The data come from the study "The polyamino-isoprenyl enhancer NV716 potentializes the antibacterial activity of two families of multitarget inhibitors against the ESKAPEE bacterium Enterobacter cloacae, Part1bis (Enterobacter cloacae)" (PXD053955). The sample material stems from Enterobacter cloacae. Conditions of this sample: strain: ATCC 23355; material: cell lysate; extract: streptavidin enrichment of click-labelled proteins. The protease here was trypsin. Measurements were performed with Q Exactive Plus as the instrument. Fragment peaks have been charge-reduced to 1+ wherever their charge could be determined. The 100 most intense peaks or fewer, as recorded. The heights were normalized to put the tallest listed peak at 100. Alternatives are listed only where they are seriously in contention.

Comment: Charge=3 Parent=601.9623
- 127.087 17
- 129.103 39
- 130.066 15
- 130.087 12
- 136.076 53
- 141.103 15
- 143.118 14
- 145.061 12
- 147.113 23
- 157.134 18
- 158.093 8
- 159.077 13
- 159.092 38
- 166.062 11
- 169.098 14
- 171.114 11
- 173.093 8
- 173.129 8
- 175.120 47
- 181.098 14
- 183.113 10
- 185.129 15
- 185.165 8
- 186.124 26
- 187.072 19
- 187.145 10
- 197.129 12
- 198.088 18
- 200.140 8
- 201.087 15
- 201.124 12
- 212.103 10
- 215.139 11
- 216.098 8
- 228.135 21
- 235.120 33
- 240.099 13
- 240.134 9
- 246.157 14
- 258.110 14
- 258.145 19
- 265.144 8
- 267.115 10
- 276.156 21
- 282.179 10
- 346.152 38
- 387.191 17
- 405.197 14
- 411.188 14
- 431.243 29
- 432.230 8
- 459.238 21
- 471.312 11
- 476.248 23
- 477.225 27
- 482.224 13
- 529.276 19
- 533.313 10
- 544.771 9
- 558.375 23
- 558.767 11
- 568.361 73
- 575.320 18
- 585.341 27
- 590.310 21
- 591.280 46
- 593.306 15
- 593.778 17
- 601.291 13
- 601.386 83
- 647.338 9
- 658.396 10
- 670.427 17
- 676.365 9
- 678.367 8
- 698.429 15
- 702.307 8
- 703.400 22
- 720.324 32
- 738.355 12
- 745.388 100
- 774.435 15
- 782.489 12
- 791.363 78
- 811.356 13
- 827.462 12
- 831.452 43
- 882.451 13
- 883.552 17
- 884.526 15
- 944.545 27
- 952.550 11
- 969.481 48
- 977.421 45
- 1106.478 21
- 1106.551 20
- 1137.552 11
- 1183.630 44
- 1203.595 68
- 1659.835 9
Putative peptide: GSALK[Carbamidomethyl]ALEGEAEWEEK, fair, 75%
Observed mass: 1802.865 Da
Assignments:
129.103 y1-H2O
130.066 y2-NH3(2+)
130.087 y1-NH3
145.061 b2
147.113 y1
159.092 immonium W
198.088 b3-H2O
216.098 b3
240.099 GEA-H2O internal
258.110 GEA internal
258.145 y2-H2O
276.156 y2
387.191 y3-H2O
405.197 y3
585.341 b6
591.280 y4
670.427 a7
698.429 b7
702.307 y5-H2O
720.324 y5
738.355 y12(2+)
791.363 y6
827.462 b8
977.421 y8
1106.478 y9
1659.835 y14